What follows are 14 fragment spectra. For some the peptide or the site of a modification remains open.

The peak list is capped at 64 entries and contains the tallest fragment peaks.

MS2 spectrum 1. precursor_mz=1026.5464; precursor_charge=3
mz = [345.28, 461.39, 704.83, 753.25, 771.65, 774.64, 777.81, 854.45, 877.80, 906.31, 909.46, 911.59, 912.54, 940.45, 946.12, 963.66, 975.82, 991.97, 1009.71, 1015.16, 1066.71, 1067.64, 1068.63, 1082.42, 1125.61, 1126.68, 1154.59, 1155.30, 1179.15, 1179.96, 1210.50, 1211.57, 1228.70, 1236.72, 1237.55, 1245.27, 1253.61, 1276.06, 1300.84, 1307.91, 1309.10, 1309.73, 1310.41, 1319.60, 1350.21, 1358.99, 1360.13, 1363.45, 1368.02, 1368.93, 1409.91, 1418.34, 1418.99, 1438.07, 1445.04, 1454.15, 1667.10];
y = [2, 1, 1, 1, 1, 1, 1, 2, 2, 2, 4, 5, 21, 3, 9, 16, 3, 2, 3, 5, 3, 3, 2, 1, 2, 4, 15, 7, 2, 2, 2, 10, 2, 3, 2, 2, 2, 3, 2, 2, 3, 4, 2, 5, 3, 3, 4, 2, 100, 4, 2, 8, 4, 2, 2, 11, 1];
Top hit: TAATPSEIGSTLIEAAKEAGIYESLLTVNK
Probability correct: 90%
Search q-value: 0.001
From protein: Succinate--CoA ligase [ADP-forming] subunit alpha (sucD, P66866)
Species: Staphylococcus aureus
Interpreted peaks:
  912.54 b19-H2O^2+
  963.66 y28-NH3^3+ or y28-H2O^3+
  1154.59 y22^2+
  909.46 y17-H2O^2+
  1066.71 y9
  1236.72 y11
  1309.10 b26^2+
  1237.55 y11 isotope

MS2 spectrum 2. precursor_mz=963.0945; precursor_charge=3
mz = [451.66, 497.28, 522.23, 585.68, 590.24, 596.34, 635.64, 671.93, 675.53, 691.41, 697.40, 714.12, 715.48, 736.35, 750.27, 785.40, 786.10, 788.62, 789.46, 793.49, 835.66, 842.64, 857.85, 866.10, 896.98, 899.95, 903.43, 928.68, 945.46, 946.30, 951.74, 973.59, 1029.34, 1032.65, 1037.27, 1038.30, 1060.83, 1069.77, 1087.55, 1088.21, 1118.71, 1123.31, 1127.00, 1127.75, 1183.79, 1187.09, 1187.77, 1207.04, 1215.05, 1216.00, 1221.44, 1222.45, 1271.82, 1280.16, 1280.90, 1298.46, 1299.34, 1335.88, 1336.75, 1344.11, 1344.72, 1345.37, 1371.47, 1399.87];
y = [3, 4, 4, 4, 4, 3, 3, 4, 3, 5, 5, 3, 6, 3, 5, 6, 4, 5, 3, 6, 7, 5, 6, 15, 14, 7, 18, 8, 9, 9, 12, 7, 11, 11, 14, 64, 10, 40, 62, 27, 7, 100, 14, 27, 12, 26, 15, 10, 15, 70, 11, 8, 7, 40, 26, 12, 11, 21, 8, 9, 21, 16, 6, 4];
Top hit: YENDIDGFGYKWETHEDILDNDAK
Probability correct: 99%
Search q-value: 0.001
From protein: Hit-family protein involved in cell-cycle regulation (NWMN_1729, A0A0H3K8Y9)
Species: Staphylococcus aureus
Interpreted peaks:
  1069.77 y18^2+
  1335.88 b22^2+
  903.43 y8
  866.10 y22^3+
  1127.00 y19^2+
  1183.79 y20^2+
  1298.46 y22^2+
  1221.44 b20^2+
  1032.65 y9 or y17-NH3^2+
  928.68 b15^2+
  793.49 y13^2+
  750.27 b6
  522.23 b4
  675.53 y6

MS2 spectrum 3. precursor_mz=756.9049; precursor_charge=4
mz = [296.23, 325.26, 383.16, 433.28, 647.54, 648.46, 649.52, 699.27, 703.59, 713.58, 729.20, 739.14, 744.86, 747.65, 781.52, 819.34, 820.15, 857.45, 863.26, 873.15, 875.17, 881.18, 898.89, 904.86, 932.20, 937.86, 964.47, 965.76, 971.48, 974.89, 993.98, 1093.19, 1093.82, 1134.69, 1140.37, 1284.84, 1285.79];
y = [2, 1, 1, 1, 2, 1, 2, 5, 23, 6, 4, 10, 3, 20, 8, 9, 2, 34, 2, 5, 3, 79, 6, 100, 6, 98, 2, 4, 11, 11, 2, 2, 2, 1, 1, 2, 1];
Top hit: LTVAANNGVAQIKPTNSGLYTTVYDKTGK
Probability correct: 90%
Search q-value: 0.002
Interpreted peaks:
  904.86 y26^3+
  937.86 y27^3+
  881.18 y25^3+
  857.45 y24^3+
  971.48 y28^3+
  819.34 y23^3+
  873.15 y16^2+
  729.20 y20^3+
  1093.19 y20^2+

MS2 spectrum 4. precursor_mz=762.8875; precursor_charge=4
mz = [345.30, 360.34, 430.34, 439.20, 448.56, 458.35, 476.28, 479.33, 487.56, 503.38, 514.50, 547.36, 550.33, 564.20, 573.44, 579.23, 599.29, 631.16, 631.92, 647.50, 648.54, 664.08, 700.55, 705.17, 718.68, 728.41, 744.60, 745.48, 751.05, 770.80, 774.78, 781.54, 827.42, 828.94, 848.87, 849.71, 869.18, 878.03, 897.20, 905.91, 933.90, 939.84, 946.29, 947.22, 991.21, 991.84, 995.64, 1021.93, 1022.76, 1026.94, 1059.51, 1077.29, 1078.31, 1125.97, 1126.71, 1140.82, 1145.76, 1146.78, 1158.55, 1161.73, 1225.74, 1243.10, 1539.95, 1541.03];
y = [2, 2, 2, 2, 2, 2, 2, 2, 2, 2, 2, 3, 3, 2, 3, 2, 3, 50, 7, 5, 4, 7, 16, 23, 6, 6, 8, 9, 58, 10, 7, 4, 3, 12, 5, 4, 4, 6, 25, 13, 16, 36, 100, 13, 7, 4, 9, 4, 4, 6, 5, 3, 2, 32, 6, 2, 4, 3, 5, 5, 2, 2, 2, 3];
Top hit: TMQGFYAPYVPGWDTHGLPIEQALTKK
Probability correct: 99%
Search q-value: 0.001
From protein: Isoleucine--tRNA ligase (ileS, A6QG93)
Species: Staphylococcus aureus
Interpreted peaks:
  946.29 y17^2+
  751.05 y20^3+
  631.16 y17^3+
  939.84 y25^3+
  1125.97 y20^2+
  897.20 y24^3+ or y16^2+
  933.90 y25-H2O^3+ or y25-NH3^3+
  828.94 y22^3+
  995.64 y18^2+
  878.03 y23^3+
  728.41 b6
  848.87 b15-H2O^2+
  1059.51 b9
  1158.55 b10
  869.18 y15^2+
  1077.29 y19^2+
  547.36 b5-H2O

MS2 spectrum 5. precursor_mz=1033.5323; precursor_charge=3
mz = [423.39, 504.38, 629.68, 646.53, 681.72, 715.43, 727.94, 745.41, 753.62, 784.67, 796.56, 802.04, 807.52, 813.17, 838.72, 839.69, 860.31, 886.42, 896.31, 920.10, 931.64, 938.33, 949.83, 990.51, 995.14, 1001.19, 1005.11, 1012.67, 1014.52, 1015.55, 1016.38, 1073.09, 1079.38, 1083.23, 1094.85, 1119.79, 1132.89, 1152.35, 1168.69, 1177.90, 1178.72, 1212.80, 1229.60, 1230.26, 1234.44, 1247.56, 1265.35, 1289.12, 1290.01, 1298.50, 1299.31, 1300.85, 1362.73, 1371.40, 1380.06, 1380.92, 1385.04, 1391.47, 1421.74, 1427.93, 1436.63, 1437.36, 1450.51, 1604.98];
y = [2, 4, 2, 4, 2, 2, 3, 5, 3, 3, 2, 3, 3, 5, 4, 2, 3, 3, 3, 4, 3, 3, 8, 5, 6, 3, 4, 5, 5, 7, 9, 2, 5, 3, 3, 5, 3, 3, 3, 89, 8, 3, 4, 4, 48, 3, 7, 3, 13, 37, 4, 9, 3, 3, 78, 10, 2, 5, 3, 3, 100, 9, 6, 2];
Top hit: VQIYQLPIVFGDSSKNETQITQWFEK
Probability correct: 90%
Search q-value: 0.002
Interpreted peaks:
  1436.63 y24^2+
  1177.90 y20^2+
  1380.06 y23^2+
  1234.44 y21^2+
  1298.50 y22^2+
  1290.01 y22-NH3^2+
  949.83 y16^2+
  745.41 b6
  504.38 b4
  423.39 y3

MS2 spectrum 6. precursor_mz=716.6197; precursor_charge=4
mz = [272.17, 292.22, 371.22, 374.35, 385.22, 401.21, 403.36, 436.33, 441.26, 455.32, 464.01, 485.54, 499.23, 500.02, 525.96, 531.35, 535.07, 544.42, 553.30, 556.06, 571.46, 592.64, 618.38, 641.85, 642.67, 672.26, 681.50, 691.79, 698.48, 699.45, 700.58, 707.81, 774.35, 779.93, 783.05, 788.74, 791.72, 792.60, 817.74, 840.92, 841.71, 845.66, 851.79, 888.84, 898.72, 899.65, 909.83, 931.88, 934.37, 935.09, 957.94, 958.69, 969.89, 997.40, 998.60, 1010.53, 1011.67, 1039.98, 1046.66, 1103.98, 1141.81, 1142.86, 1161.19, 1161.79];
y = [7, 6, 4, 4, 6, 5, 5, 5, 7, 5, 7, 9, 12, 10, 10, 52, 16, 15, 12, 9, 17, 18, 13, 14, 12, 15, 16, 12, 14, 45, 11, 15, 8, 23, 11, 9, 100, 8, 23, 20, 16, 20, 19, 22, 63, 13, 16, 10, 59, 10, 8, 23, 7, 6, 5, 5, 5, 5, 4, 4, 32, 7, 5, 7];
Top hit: LRNVVDDNAADVYVKLEYQNPGGSVK
Probability correct: 90%
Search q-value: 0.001
From protein: Cysteine synthase (cysK, P63870)
Species: Staphylococcus aureus
Interpreted peaks:
  791.72 y14^2+
  898.72 y16^2+
  934.37 y17^2+
  1141.81 y21^2+
  840.92 y15^2+
  535.07 b10^2+
  544.42 y6
  641.85 b12^2+
  499.23 b9^2+
  957.94 b17^2+
  774.35 b20^3+
  464.01 b8^2+
  969.89 y18^2+
  997.40 b9

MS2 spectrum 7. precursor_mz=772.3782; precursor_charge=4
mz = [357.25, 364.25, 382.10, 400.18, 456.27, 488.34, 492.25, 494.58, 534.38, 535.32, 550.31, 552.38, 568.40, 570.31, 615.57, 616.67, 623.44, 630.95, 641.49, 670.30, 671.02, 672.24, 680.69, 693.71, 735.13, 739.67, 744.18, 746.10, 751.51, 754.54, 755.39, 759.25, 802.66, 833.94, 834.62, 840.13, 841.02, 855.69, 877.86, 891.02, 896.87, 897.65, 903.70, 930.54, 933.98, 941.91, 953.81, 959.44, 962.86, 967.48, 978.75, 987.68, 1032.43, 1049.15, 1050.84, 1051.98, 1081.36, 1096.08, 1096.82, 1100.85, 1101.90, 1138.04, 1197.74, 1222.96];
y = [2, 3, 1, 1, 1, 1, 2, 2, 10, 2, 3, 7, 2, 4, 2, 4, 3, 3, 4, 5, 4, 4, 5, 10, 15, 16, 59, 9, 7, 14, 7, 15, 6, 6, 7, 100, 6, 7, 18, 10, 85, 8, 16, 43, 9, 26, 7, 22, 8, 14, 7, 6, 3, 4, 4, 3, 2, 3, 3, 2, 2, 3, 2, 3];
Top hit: GGPSTGLPTKQEQSDLMQMIYGTHGDIPK
Probability correct: 99%
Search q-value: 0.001
From protein: Pyruvate flavodoxin ferredoxin oxidoreductase, alpha subunit (porA, A0A0H3K8F3)
Species: Staphylococcus aureus
Interpreted peaks:
  840.13 y22^3+
  896.87 y24^3+
  930.54 y25^3+
  959.44 y26^3+
  877.86 y23^3+
  903.70 y16^2+
  967.48 y17^2+
  746.10 y13^2+
  552.38 b7-H2O
  802.66 y14^2+
  987.68 y9
  570.31 b7
  1096.08 y19^2+
  357.25 y3
  400.18 b5

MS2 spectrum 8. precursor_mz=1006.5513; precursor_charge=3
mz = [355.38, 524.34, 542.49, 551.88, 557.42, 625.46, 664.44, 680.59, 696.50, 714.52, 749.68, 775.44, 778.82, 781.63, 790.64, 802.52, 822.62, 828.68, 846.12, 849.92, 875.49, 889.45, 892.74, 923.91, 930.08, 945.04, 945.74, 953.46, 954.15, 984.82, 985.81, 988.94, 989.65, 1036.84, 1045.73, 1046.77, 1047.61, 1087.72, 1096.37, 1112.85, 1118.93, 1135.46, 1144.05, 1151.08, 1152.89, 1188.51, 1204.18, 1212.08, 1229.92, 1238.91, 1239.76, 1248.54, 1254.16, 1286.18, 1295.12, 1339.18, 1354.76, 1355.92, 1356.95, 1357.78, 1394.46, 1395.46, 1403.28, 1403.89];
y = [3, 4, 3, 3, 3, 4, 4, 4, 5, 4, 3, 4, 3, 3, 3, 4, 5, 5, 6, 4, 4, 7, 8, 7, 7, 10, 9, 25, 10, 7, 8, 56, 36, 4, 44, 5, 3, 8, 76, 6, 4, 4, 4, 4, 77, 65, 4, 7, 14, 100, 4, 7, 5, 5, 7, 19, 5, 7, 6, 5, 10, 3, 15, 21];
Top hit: VLESLTALTIAQSFSQLIDDEINQIKK
Probability correct: 99%
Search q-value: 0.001
From protein: Uncharacterized protein (NWMN_0413, A0A0H3KAX8)
Species: Staphylococcus aureus
Interpreted peaks:
  1238.91 y22^2+
  1152.89 y20^2+
  1096.37 y19^2+
  1188.51 y21^2+
  988.94 y17^2+
  1045.73 y18^2+
  953.46 y16^2+
  1339.18 y24^2+
  1403.28 y25^2+
  1229.92 y22-H2O^2+
  1394.46 y25-H2O^2+
  892.74 y24^3+ or b17-H2O^2+
  889.45 y15^2+
  1295.12 y23^2+
  1112.85 b11
  714.52 b7
  524.34 b5-H2O
  664.44 b13^2+
  781.63 b15^2+
  542.49 b5

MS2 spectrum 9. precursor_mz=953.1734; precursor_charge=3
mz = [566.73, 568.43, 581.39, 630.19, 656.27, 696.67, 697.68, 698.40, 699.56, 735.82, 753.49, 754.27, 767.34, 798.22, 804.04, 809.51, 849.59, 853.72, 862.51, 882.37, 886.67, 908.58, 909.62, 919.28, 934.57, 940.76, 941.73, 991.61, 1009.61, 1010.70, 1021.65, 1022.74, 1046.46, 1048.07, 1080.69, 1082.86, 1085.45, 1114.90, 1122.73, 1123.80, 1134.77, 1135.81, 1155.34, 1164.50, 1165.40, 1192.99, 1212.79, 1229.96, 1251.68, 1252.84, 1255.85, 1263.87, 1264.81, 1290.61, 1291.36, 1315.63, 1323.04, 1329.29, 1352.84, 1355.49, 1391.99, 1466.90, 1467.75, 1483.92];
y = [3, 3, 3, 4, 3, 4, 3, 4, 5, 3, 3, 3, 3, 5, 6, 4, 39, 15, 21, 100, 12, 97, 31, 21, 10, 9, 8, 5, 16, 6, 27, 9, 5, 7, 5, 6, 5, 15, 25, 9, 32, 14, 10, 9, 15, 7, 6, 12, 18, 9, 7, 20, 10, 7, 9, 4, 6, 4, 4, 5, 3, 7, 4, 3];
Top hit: SLAQETHEIIETNKEIIPIYNFVR
Probability correct: 99%
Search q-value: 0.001
From protein: Glycosyl transferase, group 1 family protein (NWMN_1369, A0A0H3K8K7)
Species: Staphylococcus aureus
Interpreted peaks:
  908.58 y7
  1134.77 y9
  909.62 y7 isotope
  1021.65 y8
  1122.73 b10
  919.28 b16^2+
  862.51 b15^2+ or b22^3+
  1263.87 y10
  1251.68 b11
  1009.61 b9
  1114.90 y18^2+
  1165.40 y19^2+
  853.72 b15-H2O^2+
  1135.81 y9 isotope
  1229.96 y20^2+
  886.67 y22^3+
  1264.81 y10 isotope
  1123.80 b10 isotope
  1252.84 b11 isotope
  1022.74 y8 isotope
  1466.90 b13
  1010.70 b9 isotope
  804.04 y13^2+
  991.61 b9-H2O
  798.22 b14^2+
  1080.69 b19^2+
  1467.75 b13 isotope
  698.40 y5
  696.67 y11^2+
  1329.29 y22^2+
  1352.84 b12
  753.49 y12^2+
  767.34 b7
  1391.99 y11

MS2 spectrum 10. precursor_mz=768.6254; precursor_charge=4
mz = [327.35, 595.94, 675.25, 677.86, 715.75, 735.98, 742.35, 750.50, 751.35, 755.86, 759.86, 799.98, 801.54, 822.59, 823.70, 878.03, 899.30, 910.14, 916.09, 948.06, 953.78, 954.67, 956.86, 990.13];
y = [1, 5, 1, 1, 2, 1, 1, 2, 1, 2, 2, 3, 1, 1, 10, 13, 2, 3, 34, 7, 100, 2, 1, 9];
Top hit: NVLNYANEQLDEQNKVTSIDEYKESK
Probability correct: 90%
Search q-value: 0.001
From protein: Phage cI-like repressor (NWMN_0994, A0A0H3K845)
Species: Staphylococcus aureus
Interpreted peaks:
  953.78 y24^3+
  916.09 y23^3+
  878.03 y22^3+
  823.70 b14^2+ or y21^3+
  799.98 y20^3+

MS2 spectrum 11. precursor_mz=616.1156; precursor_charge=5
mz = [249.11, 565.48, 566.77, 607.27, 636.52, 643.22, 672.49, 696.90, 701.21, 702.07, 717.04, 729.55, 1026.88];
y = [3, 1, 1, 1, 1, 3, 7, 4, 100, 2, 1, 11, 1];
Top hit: YIDDRPYNITQHQLQLAEEIAFDRK
Probability correct: 60%
Interpreted peaks:
  249.11 a2
  643.22 y16^3+

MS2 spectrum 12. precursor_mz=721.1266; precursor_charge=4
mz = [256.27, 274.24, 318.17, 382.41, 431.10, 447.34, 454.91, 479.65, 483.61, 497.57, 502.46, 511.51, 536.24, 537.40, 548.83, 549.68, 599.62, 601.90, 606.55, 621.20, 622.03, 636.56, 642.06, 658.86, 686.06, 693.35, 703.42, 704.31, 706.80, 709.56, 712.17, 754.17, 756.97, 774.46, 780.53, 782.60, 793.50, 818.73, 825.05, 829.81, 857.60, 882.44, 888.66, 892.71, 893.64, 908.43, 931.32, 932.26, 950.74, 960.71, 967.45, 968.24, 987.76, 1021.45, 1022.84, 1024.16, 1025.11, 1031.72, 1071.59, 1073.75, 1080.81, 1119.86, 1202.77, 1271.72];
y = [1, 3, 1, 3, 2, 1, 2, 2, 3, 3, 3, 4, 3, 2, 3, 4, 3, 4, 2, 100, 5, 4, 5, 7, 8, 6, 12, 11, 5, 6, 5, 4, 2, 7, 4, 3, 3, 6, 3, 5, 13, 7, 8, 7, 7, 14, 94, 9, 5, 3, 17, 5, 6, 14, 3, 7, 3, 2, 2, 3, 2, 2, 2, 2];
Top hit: AFDTTGEWLPQETLDTIKEYLIAVK
Probability correct: 99%
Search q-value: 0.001
From protein: Isocitrate dehydrogenase [NADP] (icd, P65099)
Species: Staphylococcus aureus
Interpreted peaks:
  621.20 y16^3+
  931.32 y16^2+
  1021.45 b9
  908.43 b8
  703.42 y12^2+
  1024.16 b18^2+
  987.76 y17^2+
  754.17 y13^2+
  536.24 b5
  1080.81 y18^2+

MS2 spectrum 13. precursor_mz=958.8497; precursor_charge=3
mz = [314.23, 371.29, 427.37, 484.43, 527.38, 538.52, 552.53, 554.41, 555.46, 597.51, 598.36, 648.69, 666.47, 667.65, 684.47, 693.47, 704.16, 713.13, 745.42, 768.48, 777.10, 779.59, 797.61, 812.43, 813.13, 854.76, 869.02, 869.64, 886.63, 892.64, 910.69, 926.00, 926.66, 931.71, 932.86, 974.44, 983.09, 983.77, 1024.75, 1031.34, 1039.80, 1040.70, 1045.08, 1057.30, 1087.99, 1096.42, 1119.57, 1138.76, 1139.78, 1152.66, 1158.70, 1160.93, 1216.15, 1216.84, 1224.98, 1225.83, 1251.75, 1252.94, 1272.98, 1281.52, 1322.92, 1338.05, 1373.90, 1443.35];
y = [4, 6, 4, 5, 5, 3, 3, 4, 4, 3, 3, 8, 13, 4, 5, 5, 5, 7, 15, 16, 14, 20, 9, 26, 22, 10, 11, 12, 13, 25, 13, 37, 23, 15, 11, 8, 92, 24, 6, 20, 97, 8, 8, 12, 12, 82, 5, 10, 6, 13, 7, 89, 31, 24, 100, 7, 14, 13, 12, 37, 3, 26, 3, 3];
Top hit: none found

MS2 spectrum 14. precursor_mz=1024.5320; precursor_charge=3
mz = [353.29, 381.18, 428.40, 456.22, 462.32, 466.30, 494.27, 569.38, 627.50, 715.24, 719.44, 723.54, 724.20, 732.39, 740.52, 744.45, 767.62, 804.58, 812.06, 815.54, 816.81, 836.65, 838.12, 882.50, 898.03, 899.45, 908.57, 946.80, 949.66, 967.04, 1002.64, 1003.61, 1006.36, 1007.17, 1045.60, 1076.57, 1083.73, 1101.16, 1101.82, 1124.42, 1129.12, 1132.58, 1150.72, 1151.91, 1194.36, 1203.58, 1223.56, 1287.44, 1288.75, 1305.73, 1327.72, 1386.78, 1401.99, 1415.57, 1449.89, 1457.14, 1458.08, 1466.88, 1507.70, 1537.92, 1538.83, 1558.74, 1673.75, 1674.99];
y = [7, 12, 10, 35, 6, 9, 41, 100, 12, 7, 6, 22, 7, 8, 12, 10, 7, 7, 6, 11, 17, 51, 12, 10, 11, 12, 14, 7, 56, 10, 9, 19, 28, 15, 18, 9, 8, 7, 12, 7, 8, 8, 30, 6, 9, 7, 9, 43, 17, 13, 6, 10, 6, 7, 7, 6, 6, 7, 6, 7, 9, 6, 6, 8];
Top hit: no confident match

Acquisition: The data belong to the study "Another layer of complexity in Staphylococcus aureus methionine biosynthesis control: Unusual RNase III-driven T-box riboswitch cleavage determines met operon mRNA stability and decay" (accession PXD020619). The sample material stems from Staphylococcus aureus subsp. aureus str. Newman. For digestion, trypsin was used. Fragment tolerance: 0.5 m/z.